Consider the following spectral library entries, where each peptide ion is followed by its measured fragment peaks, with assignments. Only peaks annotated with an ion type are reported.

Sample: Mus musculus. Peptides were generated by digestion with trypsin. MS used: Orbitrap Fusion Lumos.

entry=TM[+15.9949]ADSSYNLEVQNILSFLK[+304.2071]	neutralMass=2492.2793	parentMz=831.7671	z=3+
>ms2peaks
120.080		27 imm. F
136.075		13 imm. Y
183.112		5 LS-H2O internal
185.091		4 b2-CH4SO
200.139		10 NL-CO internal
201.123		5 LS internal
211.107		5 EV-H2O internal
228.134		18 NL internal
229.118		5 EV internal
243.108		14 QN internal
243.133		6 LE internal
249.090		15 b2
305.214		14 tag ion
320.127		7 b3
339.166		6 NLE-H2O internal
342.177		8 VQN internal
356.192		6 QNI internal
357.176		7 NLE internal
435.153		12 b4
451.319		100 y1
522.186		5 b5
564.403		60 y2
591.206		5 b6-H2O
609.218		4 b6
711.471		27 y3
754.270		5 b7-H2O
772.281		5 b7
798.504		48 y4
869.301		4 b8-NH3
886.323		27 b8
911.587		32 y5
999.407		22 b9
1111.429		4 b10-NH3
1128.449		17 b10
//
Match confidence: near certain, 99%

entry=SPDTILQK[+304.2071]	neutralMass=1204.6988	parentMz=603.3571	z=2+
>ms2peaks
157.097		30 a2
185.092		27 b2
187.144		9 TI-CO internal
189.087		4 DT-CO internal
199.071		4 DT-H2O internal
213.087		36 PD internal
215.139		6 TI internal
217.082		10 DT internal
282.108		22 b3-H2O
296.124		30 PDT-H2O internal
300.119		38 b3
305.214		28 tag ion
314.134		33 PDT internal
373.172		12 a4
383.156		84 b4-H2O
401.166		52 b4
427.218		5 PDTI internal
451.319		100 y1
486.255		20 a5
496.240		19 b5-H2O
514.250		8 b5
561.368		12 y2-H2O
562.351		31 y2-NH3
579.378		62 y2
675.435		4 y3-NH3
692.462		83 y3
805.545		14 y4
906.592		6 y5
1021.618		4 y6
//
Match confidence: near certain, 99%

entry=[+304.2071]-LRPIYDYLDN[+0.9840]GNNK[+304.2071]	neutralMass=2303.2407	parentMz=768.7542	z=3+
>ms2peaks
136.075		24 imm. Y
305.213		26 tag ion
418.297		11 b1
451.319		46 y1
557.372		13 b2-NH3
565.361		7 y2
613.348		6 b7^2
736.425		24 y4
784.916		8 b10^2
851.452		9 y5
966.480		5 y6
1045.598		8 b6-NH3
1062.624		100 b6
1225.688		5 b7
1453.797		39 b9
1568.824		12 b10
//
Match confidence: near certain, 99%